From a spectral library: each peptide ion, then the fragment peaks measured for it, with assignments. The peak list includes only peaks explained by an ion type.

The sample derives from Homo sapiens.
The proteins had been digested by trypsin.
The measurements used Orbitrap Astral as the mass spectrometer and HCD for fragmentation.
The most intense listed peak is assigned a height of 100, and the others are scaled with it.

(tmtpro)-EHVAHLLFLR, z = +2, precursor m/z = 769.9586
	moz=110.071 height=10 label=immonium H
	moz=120.080 height=10 label=immonium F
	moz=175.119 height=38 label=y1
	moz=322.190 height=23 label=internal AHL
	moz=364.236 height=11 label=internal HLL
	moz=421.254 height=11 label=internal VAHL
	moz=434.257 height=40 label=b1
	moz=439.743 height=100 label=b5++
	moz=552.824 height=37 label=b7++
	moz=571.317 height=22 label=b2
	moz=670.385 height=34 label=b3
	moz=741.427 height=33 label=b4
	moz=798.498 height=43 label=y6
	moz=852.517 height=19 label=y7-NH3
	moz=869.534 height=38 label=y7
	moz=968.606 height=39 label=y8
	moz=1105.663 height=72 label=y9
ID confidence: very high

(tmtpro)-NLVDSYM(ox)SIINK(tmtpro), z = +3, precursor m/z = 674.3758
	moz=136.075 height=100 label=immonium Y
	moz=305.213 height=26 label=intact tag
	moz=419.256 height=28 label=b1
	moz=451.318 height=53 label=y1
	moz=532.340 height=34 label=b2
	moz=565.361 height=65 label=y2
	moz=631.408 height=59 label=b3
	moz=678.450 height=64 label=y3
	moz=746.433 height=39 label=b4
	moz=833.467 height=50 label=b5
	moz=968.537 height=16 label=a6
	moz=996.535 height=22 label=b6
ID confidence: very high

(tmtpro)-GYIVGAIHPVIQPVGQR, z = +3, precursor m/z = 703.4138
	moz=110.071 height=100 label=immonium H
	moz=169.134 height=13 label=internal PV-CO
	moz=175.118 height=5 label=y1
	moz=197.130 height=11 label=internal PV
	moz=235.119 height=5 label=internal HP
	moz=310.211 height=4 label=internal PVI
	moz=360.198 height=3 label=y3
	moz=362.240 height=7 label=b1
	moz=497.303 height=4 label=y9++
	moz=525.299 height=14 label=b2
	moz=539.293 height=14 label=y5-NH3
	moz=556.318 height=17 label=y5
	moz=638.381 height=24 label=b3
	moz=684.373 height=4 label=y6
	moz=737.449 height=18 label=b4
	moz=794.474 height=18 label=b5
	moz=797.468 height=11 label=y7
	moz=865.504 height=42 label=b6
	moz=896.529 height=14 label=y8
	moz=978.596 height=19 label=b7
	moz=993.582 height=73 label=y9
	moz=1130.636 height=3 label=y10
	moz=1371.785 height=6 label=y13
ID confidence: very high

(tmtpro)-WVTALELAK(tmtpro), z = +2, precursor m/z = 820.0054
	moz=272.159 height=6 label=internal VTA
	moz=305.216 height=43 label=intact tag
	moz=415.222 height=5 label=internal TALE
	moz=451.321 height=54 label=y1
	moz=463.298 height=36 label=a1
	moz=491.291 height=100 label=b1
	moz=522.359 height=43 label=y2
	moz=562.362 height=8 label=a2
	moz=590.362 height=50 label=b2
	moz=617.429 height=8 label=y3-H2O
	moz=635.440 height=29 label=y3
	moz=673.397 height=14 label=b3-H2O
	moz=691.411 height=40 label=b3
	moz=734.450 height=10 label=a4
	moz=744.438 height=15 label=b4-H2O
	moz=762.448 height=54 label=b4
	moz=764.482 height=17 label=y4
	moz=875.530 height=35 label=b5
	moz=877.572 height=8 label=y5
	moz=948.607 height=14 label=y6
	moz=1004.577 height=59 label=b6
	moz=1049.655 height=21 label=y7
	moz=1117.666 height=25 label=b7
	moz=1148.720 height=16 label=y8
	moz=1188.707 height=9 label=b8
ID confidence: very high

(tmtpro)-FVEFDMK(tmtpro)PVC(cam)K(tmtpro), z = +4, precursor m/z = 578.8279
	moz=120.080 height=90 label=immonium F
	moz=263.101 height=15 label=internal FD
	moz=305.214 height=89 label=intact tag
	moz=306.178 height=11 label=y2++
	moz=355.713 height=21 label=y3++
	moz=404.237 height=63 label=y4++
	moz=451.317 height=38 label=y1
	moz=452.285 height=40 label=b1
	moz=551.348 height=38 label=b2
	moz=564.347 height=28 label=internal MK(tmtpro)
	moz=611.349 height=95 label=y2
	moz=620.387 height=17 label=y5++
	moz=652.392 height=12 label=a3
	moz=679.372 height=19 label=internal DMK(tmtpro)
	moz=680.396 height=100 label=b3
	moz=710.415 height=22 label=y3
	moz=743.422 height=20 label=y7++
	moz=753.418 height=96 label=b7++
	moz=807.471 height=52 label=y4
	moz=942.483 height=55 label=b5
ID confidence: very high

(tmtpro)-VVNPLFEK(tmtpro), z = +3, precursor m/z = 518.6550
	moz=120.080 height=13 label=immonium F
	moz=183.149 height=8 label=internal PL-CO
	moz=211.143 height=2 label=internal PL
	moz=214.118 height=5 label=internal VN
	moz=249.122 height=2 label=internal FE-CO
	moz=277.119 height=1 label=internal FE
	moz=305.216 height=4 label=intact tag
	moz=404.282 height=25 label=b1
	moz=451.319 height=15 label=y1
	moz=503.351 height=17 label=b2
	moz=562.350 height=2 label=y2-H2O
	moz=580.364 height=19 label=y2
	moz=589.400 height=3 label=a3
	moz=617.393 height=100 label=b3
	moz=697.418 height=1 label=b4-NH3
	moz=714.446 height=4 label=b4
	moz=727.430 height=35 label=y3
	moz=827.525 height=7 label=b5
	moz=840.515 height=4 label=y4
ID confidence: very high